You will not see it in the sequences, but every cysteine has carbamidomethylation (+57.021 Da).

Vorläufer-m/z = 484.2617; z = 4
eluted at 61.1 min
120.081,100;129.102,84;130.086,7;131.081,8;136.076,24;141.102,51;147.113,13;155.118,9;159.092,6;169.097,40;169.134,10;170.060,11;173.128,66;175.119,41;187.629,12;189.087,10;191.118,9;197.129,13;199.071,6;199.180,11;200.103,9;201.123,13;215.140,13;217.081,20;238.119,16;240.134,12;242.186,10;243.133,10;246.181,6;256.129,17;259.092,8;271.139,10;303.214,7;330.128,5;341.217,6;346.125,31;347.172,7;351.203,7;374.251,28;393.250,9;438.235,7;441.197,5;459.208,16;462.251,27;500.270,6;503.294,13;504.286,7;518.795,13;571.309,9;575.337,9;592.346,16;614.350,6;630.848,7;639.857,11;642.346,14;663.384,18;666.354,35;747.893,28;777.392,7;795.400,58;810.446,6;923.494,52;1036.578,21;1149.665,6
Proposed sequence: APASISEELIKEYEAKR - almost certain, 99%
Modifications: none | Theoretical neutral mass: 1933.0157 Da | Mass error: +1.1 ppm | Explained intensity: 63% | Cleavages seen: 13 of 16 | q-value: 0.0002 | Protein match: Elongation factor G 2 (fusA2, Q73NV3) | Taxon: Treponema denticola | Order not shown by the fragments: A1-P2, S4-I5, S6-E7
Assignments: imm Y (136.076) | a(2) (141.102) | b(2) (169.097) | int SI-CO (173.128) | y(1) (175.119) | y(3)++ (187.629) | int SE-CO (189.087) | int SE-H2O (199.071) | int SI (201.123) | int EL-CO (215.140) | int SE (217.081) | int PAS-H2O (238.119) | b(3) (240.134) | int IK (242.186) | int EL (243.133) | int PAS (256.129) | int EE (259.092) | y(2) (303.214) | int SEE (346.125) | y(3) (374.251) | int ISEE (459.208) | y(7)++ (462.251) | y(4) (503.294) | y(8)++ (518.795) | y(9)++ (575.337) | y(10)-H2O++ (630.848) | y(10)++ (639.857) | y(5) (666.354) | y(12)++ (747.893) | y(6)-H2O (777.392) | y(6) (795.400) | y(7) (923.494) | y(8) (1036.578) | y(9) (1149.665)

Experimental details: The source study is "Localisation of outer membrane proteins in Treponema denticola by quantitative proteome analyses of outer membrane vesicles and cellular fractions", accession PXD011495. The sample was taken from Treponema denticola ATCC 35405. Conditions of this sample: strain: ATCC 35405. Protease for the digest: trypsin. Acquired on Q Exactive.